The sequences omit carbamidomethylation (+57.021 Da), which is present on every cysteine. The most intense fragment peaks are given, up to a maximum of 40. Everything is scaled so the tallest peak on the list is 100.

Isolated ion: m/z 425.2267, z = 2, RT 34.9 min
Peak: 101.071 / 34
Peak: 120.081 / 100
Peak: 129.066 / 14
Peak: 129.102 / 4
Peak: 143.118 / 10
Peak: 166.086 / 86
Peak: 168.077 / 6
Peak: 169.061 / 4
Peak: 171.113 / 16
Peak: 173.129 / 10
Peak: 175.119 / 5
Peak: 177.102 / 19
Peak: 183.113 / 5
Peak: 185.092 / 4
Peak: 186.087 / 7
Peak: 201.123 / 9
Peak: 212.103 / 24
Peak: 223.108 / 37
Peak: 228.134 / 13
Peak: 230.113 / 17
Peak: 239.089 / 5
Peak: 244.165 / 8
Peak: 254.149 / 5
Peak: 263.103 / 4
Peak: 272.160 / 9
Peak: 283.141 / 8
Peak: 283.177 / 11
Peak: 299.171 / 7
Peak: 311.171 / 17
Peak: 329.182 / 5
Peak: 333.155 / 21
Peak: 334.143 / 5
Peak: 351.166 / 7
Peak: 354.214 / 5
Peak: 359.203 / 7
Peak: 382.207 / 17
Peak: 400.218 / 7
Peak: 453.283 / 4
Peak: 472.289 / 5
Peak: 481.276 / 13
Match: GATVAVQGF (very strong)
Mods: none | Theoretical neutral mass: 848.4392 Da | Precursor error: -0.4 ppm | Intensity explained: 83% | Backbone bonds with an ion: 7 of 8 | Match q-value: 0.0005 | Precursor neutral mass: 848.439 Da | Peptide ends: one end was not made by the enzyme | Order taken from the database: G1-A2
Peak identities: 101.071 a_2; 120.081 Imm-F; 129.066 b_2; 143.118 int. VA-CO; 166.086 y_1; 171.113 int. VA; 173.129 int. TV-CO; 183.113 int. TV-H2O; 186.087 int. QG; 201.123 int. TV; 212.103 b_3-H2O; 223.108 y_2; 228.134 int. VQ; 230.113 b_3; 254.149 int. ATV-H2O; 272.160 int. ATV; 299.171 int. AVQ; 311.171 b_4-H2O; 329.182 b_4; 333.155 y_3-H2O; 334.143 y_3-NH3; 351.166 y_3; 382.207 b_5-H2O; 400.218 b_5; 481.276 b_6-H2O

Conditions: Enzyme: trypsin. Data were collected with HCD fragmentation on Q Exactive HF.